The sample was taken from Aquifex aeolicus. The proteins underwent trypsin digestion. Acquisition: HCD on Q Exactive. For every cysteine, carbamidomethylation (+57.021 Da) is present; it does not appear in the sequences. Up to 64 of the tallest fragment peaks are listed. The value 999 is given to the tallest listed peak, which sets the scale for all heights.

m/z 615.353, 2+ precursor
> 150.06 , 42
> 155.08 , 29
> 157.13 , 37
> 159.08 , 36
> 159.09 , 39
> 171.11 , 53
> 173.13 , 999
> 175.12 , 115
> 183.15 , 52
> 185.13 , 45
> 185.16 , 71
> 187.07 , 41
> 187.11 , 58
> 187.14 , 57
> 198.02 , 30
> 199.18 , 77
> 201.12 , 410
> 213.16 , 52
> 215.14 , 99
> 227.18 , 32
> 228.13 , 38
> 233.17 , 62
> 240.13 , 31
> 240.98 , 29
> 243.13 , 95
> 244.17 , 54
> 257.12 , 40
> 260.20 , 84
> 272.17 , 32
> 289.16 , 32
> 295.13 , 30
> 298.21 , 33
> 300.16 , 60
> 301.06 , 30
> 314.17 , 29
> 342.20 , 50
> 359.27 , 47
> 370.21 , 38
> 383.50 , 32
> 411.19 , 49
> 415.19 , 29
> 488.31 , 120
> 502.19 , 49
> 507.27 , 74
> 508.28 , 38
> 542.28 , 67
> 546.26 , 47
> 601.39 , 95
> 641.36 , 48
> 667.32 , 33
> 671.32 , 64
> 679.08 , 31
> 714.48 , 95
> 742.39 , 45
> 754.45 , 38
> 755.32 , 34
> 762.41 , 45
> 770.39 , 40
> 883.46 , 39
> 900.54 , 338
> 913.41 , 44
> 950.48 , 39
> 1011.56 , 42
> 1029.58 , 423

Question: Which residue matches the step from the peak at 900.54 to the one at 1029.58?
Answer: Difference 129.04, in line with glutamate (E) (residue mass 129.04).

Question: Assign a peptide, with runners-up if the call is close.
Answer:
- SLEGELLEVIK 99%

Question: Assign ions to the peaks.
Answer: internal EG-CO = 159.08; a2 = 173.13; internal VI-CO = 185.16; internal EG = 187.07; internal LL-CO = 199.18; b2 = 201.12; internal VI = 213.16; internal LE-CO = 215.14; internal LL = 227.18; internal LE = 243.13; y2 = 260.20; internal LEG = 300.16; internal LEV = 342.20; y3 = 359.27; y4 = 488.31; y5 = 601.39; y6 = 714.48; b7 = 742.39; y8 = 900.54; y9-H2O = 1011.56; y9 = 1029.58

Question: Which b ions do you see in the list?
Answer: b2 and b7.

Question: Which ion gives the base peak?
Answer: Peak m/z 173.13 -> a2: the first 2 residues (SL), charge 1+, minus CO.